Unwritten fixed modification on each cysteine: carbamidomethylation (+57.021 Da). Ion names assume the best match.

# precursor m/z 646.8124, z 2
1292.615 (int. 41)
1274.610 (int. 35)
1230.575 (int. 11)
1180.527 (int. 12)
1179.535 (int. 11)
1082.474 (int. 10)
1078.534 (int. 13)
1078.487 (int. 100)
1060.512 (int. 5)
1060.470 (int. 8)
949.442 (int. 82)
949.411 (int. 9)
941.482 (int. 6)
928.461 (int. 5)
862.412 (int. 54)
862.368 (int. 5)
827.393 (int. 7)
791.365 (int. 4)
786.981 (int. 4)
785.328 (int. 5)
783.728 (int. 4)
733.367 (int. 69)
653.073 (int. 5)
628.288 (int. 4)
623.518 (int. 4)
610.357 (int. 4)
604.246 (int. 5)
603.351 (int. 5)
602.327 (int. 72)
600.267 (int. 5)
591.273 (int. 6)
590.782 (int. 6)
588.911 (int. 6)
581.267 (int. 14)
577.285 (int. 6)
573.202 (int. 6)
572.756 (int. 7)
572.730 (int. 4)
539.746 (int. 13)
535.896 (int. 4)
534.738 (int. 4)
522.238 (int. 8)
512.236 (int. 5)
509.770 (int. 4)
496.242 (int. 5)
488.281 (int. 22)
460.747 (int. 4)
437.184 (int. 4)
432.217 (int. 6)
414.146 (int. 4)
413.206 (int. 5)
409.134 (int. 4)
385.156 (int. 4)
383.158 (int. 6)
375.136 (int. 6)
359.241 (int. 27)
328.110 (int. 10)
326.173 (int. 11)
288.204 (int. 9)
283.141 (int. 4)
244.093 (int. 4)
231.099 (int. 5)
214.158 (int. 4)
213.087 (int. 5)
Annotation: {"y2": 288.204, "y3": 359.241, "y4": 488.281, "y5": 602.327, "y6": 733.367, "y7": 862.412, "y8": 949.442, "y9": 1078.487, "y9^2": 539.746, "y10": 1179.535, "y9-18": 1060.470, "y10-18^2": 581.267, "b3-18": 326.173, "b4-18": 413.206, "prec": 1292.615, "TE-18 internal": 213.087, "TE internal": 231.099, "NE internal": 244.093, "EMN internal": 375.136}
Peptide: LTESEMNEALR (0.99)
PTMs: none | Theoretical neutral mass: 1291.6078 Da | Precursor error: +1.9 ppm | Explained intensity: 66% | Residues the ladder does not order: L10-R11

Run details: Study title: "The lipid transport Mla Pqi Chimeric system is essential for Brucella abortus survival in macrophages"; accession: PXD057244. The specimen is from Brucella abortus. The sample: material: cell lysate; extract: Strep-tag affinity pull-down of MpcA (MagStrep XT beads). The digest was prepared with trypsin. Instrument for these spectra: timsTOF Pro.